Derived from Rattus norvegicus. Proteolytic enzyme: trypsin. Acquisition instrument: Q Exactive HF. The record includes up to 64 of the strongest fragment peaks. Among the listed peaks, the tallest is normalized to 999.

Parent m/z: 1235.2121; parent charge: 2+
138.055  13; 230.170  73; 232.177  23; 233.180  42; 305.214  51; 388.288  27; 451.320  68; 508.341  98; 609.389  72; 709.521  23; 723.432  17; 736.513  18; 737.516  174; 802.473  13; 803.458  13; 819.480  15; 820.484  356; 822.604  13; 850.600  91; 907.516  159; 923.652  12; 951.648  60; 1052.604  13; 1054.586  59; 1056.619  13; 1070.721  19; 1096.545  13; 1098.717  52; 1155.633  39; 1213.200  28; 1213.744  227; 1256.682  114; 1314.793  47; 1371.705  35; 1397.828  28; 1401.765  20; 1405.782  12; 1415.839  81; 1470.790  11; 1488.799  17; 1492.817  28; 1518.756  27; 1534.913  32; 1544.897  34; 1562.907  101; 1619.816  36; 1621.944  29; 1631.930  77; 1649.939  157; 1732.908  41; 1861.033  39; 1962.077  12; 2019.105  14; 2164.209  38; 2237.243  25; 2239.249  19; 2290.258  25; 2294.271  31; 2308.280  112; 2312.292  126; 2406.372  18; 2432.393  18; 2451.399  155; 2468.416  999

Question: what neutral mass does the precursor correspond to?
It is 2468.410 Da, since (m/z − 1.00728) × 2 gives that value.

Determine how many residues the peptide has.
It has 14 residues.

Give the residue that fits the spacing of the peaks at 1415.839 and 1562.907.
Here the gap is 147.068, a match for phenylalanine (F) with its residue mass of 147.068.

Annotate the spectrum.
ion	m/z
y1	451.320
y2	508.341
y3	609.389
y4	723.432
y5	820.484
y6	907.516
y7	1054.586
y8	1155.633
y9	1256.682
y10	1371.705
y12	1619.816
y13	1732.908
b1	737.516
b2	850.600
b3	951.648
b4	1098.717
b5	1213.744
b6	1314.793
b7	1415.839
b8	1562.907
b9	1649.939
b11	1861.033
b12	1962.077
b13	2019.105
y5-18	802.473
y5-17	803.458
b7-18	1397.828
b8-18	1544.897
b9-18	1631.930
a1	709.521
a2	822.604
a3	923.652
a4	1070.721
a8	1534.913
a9	1621.944
whole tag	305.214

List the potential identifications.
{"(+304.21)-K(+304.21)LTFDTTFSPNTGK(+304.21)": 0.99}

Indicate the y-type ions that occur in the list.
y1, y2, y3, y4, y5, y6, y7, y8, y9, y10, y12 and y13.

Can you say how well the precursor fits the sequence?
Using the theoretical m/z of 1235.2121, one obtains an error of 0.0 ppm.